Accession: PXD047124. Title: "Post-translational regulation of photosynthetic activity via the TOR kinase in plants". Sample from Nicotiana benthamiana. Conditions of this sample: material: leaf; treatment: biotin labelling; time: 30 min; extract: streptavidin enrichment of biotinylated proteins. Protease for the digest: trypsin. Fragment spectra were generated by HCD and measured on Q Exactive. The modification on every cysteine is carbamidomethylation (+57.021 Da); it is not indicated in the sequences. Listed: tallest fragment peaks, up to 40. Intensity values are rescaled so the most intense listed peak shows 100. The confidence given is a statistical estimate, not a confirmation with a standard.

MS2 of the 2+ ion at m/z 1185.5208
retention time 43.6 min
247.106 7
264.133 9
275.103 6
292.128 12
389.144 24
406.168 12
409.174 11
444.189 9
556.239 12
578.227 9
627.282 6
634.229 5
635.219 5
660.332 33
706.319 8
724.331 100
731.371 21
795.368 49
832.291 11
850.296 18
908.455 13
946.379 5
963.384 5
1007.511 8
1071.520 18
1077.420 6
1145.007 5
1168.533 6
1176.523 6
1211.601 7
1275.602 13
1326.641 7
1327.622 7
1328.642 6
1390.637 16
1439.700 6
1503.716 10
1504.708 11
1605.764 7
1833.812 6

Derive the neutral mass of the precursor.
In daltons, 2369.027, from (m/z − 1.00728) × 2.

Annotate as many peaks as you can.
264.13	a2
275.10	b2-NH3
292.13	b2
389.14	b3-NH3
406.17	b3
409.17	y3
556.24	y4
578.23	int. PAFM(ox)D
627.28	y5
634.23	b5-H2O
635.22	b5-NH3
660.33	y6-CH4SO
706.32	y6-H2O
724.33	y6
731.37	y7-CH4SO
795.37	y7
850.30	b7-NH3
908.46	y8
963.38	b8-NH3
1007.51	y9-CH4SO
1071.52	y9
1077.42	b9-H2O
1176.52	p-H2O^2
1211.60	y11-CH4SO
1275.60	y11
1326.64	y12-CH4SO
1390.64	y12
1503.72	y13
1504.71	y13 iso1
1833.81	y16

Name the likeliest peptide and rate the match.
QYNMDNTLDGFYIAPAFM(ox)DK
How sure: 98%